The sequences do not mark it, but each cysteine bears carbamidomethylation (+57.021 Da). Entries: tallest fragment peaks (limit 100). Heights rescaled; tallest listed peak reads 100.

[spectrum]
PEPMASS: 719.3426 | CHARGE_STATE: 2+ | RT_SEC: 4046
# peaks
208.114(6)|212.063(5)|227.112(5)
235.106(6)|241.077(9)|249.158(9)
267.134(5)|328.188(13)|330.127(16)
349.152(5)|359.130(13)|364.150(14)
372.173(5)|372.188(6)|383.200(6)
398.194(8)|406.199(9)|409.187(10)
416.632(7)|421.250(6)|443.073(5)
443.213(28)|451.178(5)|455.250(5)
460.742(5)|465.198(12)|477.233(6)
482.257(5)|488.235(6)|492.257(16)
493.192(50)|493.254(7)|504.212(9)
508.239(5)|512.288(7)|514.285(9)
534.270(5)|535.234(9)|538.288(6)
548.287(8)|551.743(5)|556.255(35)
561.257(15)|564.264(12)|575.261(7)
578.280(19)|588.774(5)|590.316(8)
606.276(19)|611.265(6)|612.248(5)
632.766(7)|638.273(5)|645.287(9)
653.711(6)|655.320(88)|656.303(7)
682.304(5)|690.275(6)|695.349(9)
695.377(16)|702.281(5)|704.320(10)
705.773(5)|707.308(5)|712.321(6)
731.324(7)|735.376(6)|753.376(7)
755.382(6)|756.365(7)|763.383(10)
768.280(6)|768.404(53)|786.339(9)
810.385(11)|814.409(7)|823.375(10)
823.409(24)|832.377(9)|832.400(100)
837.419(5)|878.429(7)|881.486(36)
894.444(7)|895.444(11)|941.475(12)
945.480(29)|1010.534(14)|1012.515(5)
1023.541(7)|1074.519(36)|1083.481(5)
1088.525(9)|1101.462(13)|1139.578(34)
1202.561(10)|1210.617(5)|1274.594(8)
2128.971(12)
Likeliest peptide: YAEELLYFSM(ox)R (confidence 99%)
Modified residues: oxidation on M10; Elemental formula: C66H96N14O20S; Mass error: +4.2 ppm; Intensity explained: 51%; Measured neutral mass: 1436.671 Da; Residues whose order the peaks leave open: L6-Y7, S9-R11
Assignments: 409.187 is y3, 556.255 is y4, 832.400 is y6, 945.480 is y7, 1074.519 is y8, 1274.594 is y10, 235.106 is b2, 364.150 is b3, 493.192 is b4, 606.276 is b5, 492.257 is y4-CH4SO, 655.320 is y5-CH4SO, 702.281 is y5-NH3, 768.404 is y6-CH4SO, 881.486 is y7-CH4SO, 1010.534 is y8-CH4SO, 1139.578 is y9-CH4SO, 465.198 is a4, 578.280 is a5, 330.127 is int AEE, 372.173 is int EEL, 443.213 is int AEEL

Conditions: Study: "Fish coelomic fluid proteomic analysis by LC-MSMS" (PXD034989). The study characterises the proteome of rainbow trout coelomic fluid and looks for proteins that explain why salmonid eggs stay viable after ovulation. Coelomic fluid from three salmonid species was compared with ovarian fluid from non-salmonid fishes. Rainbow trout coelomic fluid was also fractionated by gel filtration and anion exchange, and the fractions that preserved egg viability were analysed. Enzyme used for proteolysis: trypsin. The data come from timsTOF Pro.